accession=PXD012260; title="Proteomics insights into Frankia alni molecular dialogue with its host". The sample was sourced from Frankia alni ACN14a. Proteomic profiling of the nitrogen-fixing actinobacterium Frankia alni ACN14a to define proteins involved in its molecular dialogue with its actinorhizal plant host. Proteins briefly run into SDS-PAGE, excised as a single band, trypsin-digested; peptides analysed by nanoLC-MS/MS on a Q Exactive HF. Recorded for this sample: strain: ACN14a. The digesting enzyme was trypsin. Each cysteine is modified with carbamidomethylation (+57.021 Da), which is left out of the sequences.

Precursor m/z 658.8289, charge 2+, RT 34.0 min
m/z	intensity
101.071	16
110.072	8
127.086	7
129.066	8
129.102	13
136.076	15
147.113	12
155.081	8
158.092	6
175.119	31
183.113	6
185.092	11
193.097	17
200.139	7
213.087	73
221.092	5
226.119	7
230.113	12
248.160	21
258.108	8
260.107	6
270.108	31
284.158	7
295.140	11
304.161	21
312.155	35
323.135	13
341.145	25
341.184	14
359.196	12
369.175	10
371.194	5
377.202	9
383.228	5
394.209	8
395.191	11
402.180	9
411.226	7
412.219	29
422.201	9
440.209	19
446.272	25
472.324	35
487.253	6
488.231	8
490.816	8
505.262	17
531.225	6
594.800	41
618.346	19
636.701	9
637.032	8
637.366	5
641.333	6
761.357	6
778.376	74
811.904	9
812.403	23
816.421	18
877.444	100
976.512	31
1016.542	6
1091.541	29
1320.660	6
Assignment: AGPDVVCLQETK (prob. 99%)
Formula: C55H93N15O20S
Share of listed intensity explained: 72%
Bond coverage: 10 of 11
Species: Frankia alni
Neutral mass: 1315.643 Da
Peak labels:
101.071	16	a(2)
110.072	8	unknown
127.086	7	internal-GP-28
129.066	8	b(2)
129.102	13	y(1)-18
136.076	15	unknown
147.113	12	y(1)
155.081	8	internal-GP
158.092	6	unknown
175.119	31	unknown
183.113	6	unknown
185.092	11	internal-PD-28
193.097	17	unknown
200.139	7	unknown
213.087	73	internal-PD
221.092	5	unknown
226.119	7	b(3)
230.113	12	internal-QE-28
248.160	21	y(2)
258.108	8	internal-QE
260.107	6	internal-VC
270.108	31	internal-GPD
284.158	7	unknown
295.140	11	unknown
304.161	21	unknown
312.155	35	internal-PDV
323.135	13	b(4)-18
341.145	25	b(4)
341.184	14	unknown
359.196	12	y(3)-18
369.175	10	internal-GPDV
371.194	5	internal-LQE
377.202	9	y(3)
383.228	5	unknown
394.209	8	unknown
395.191	11	unknown
402.180	9	internal-CLQ
411.226	7	internal-PDVV
412.219	29	a(5)
422.201	9	b(5)-18
440.209	19	b(5)
446.272	25	unknown
472.324	35	unknown
487.253	6	y(4)-18
488.231	8	y(4)-17
490.816	8	unknown
505.262	17	y(4)
531.225	6	internal-CLQE
594.800	41	y(10)^2
618.346	19	y(5)
636.701	9	unknown
637.032	8	unknown
637.366	5	unknown
641.333	6	unknown
761.357	6	y(6)-17
778.376	74	y(6)
811.904	9	unknown
812.403	23	b(8)
816.421	18	unknown
877.444	100	y(7)
976.512	31	y(8)
1016.542	6	unknown
1091.541	29	y(9)
1320.660	6	unknown